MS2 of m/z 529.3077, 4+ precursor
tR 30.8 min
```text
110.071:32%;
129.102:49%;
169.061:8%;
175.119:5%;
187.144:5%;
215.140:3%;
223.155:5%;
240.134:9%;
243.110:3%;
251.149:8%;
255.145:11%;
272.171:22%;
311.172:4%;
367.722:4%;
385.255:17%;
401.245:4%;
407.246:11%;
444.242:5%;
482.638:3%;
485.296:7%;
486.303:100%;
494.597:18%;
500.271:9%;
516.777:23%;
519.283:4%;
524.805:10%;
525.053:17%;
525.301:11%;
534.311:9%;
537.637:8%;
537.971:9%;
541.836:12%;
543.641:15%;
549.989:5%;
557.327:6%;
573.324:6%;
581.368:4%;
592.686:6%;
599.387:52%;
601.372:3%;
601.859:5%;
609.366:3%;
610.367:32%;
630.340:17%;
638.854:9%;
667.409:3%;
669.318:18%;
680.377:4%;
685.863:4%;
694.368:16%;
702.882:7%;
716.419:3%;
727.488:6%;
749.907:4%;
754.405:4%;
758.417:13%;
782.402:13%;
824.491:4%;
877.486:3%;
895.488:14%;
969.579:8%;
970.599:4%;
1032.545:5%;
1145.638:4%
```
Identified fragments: [(175.119, "y1+"), (272.171, "y2+"), (385.255, "y3+"), (486.303, "y4+"), (599.387, "y5+"), (727.488, "y6+"), (969.579, "y8+"), (485.296, "y8++"), (541.836, "y9++"), (610.367, "y10++"), (407.246, "y10+++"), (482.638, "y12+++"), (549.989, "y14+++"), (592.686, "y15+++"), (169.061, "b2+"), (669.318, "b7+"), (782.402, "b8+"), (895.488, "b9+"), (1032.545, "b10+"), (516.777, "b10++"), (1145.638, "b11+"), (573.324, "b11++"), (630.340, "b12++"), (694.368, "b13++"), (758.417, "b14++"), (543.641, "b15+++"), (255.145, "y2-NH3+"), (601.859, "y10-NH3++"), (877.486, "b9-H2O+"), (685.863, "b13-NH3++"), (749.907, "b14-NH3++"), (754.405, "a8+"), (524.805, "prec-H2O++++"), (525.053, "prec-NH3++++"), (187.144, "LT-CO internal"), (215.140, "LT internal"), (223.155, "IH-CO internal"), (243.110, "NQ internal"), (251.149, "IH internal"), (444.242, "LKSD internal"), (110.071, "imm(H)"), (525.301, "prec-NH3++++ isotope")]
Rank 1: AN[-17.0265]GLKSDLIHINQKLTIPR
Reliability: likely, 65%
Measured neutral mass: 2113.202 Da

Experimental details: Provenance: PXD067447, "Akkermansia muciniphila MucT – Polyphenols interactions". The material is from Akkermansia muciniphila ATCC BAA-835. The proteins had been digested by trypsin. Data were collected with HCD fragmentation on Orbitrap Exploris 480.